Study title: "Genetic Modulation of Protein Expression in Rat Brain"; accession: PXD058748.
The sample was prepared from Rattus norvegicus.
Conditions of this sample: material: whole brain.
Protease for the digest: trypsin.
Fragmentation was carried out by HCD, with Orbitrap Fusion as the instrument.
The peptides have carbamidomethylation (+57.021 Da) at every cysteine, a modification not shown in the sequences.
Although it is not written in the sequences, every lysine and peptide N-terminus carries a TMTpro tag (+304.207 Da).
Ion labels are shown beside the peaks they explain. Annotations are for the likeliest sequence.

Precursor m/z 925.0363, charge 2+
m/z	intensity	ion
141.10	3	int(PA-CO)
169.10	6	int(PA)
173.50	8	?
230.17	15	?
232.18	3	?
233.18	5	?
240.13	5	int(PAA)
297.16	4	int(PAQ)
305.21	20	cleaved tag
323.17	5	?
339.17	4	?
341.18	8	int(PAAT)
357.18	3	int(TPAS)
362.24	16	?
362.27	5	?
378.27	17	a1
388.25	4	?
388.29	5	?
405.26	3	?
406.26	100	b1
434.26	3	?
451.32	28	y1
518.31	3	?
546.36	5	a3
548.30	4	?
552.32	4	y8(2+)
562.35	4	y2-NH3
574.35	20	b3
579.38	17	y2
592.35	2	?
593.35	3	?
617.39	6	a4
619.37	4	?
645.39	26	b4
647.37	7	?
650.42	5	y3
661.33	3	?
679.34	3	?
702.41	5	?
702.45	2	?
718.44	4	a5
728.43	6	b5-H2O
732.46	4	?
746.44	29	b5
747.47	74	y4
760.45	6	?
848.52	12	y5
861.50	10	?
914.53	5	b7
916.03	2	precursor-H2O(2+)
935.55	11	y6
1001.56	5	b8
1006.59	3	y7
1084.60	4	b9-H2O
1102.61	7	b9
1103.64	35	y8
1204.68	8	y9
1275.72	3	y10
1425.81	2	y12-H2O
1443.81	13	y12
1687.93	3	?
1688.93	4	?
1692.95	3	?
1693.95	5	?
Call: TPAATPASTPAQK (99%)
Modifications: only the fixed ones | Calculated monoisotopic mass: 1848.0602 Da | Explained intensity: 77% | Bonds covered: 11 of 12 | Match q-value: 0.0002 | From protein: DNA repair protein XRCC1 (Xrcc1, Q9ESZ0) | Residues: 281-293